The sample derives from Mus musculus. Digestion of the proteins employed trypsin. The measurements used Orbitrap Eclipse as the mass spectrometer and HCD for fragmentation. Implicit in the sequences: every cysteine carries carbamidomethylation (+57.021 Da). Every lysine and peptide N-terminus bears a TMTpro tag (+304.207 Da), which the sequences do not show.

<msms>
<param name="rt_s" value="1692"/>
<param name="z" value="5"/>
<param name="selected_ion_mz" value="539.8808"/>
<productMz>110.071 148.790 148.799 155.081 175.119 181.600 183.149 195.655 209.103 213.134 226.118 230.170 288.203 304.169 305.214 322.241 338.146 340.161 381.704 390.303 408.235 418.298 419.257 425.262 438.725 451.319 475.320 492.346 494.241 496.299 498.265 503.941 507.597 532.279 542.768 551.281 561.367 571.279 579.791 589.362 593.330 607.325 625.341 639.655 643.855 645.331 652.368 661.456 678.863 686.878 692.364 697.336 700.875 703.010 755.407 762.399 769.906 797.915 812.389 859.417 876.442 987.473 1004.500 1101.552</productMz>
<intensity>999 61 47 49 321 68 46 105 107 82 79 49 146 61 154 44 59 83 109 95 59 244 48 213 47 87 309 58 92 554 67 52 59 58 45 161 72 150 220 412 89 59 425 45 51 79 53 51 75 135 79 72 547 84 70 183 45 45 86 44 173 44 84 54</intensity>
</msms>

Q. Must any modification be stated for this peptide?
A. None.

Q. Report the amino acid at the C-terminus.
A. That is arginine (R).

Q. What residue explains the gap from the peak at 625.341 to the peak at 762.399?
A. Here the gap is 137.058, a match for histidine (H) with its residue mass of 137.059.

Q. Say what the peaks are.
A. {"y1 +R": 175.119, "y2 +L": 288.203, "y3 +H": 425.262, "y3(2+)": 213.134, "y4 +A": 496.299, "y5 +E": 625.341, "y6 +H": 762.399, "y6(2+)": 381.704, "y7 +N": 876.442, "y7(2+)": 438.725, "y8 +Q": 1004.500, "y9 +P": 1101.552, "y9(2+)": 551.281, "y10(2+) +G": 579.791, "y18(3+)": 703.010, "b1 +I": 418.298, "b2 +G": 475.320, "b3 +N": 589.362, "b8(2+)": 593.330, "b9(2+) +T": 643.855, "b10(2+) +N": 700.875, "b12(2+) +HG": 797.915, "b12(3+)": 532.279, "b15(3+) +PQN": 645.331, "y3-NH3": 408.235, "y5-H2O(2+)": 304.169, "y7-NH3": 859.417, "y8-NH3": 987.473, "y8-NH3(2+)": 494.241, "y9-NH3(2+)": 542.768, "y10-NH3(2+)": 571.279, "b10-NH3(2+)": 692.364, "a1": 390.303, "a3": 561.367, "int GP": 155.081, "int AH": 209.103, "int PQ": 226.118, "int HEA": 338.146, "int PQN": 340.161, "immonium H": 110.071, "whole tag": 305.214}

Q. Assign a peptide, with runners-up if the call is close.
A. IGNPLDRDTNHGPQNHEAHLR - confident

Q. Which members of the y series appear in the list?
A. y1, y2, y3, y4, y5, y6, y7, y8, y9, y10 and y18.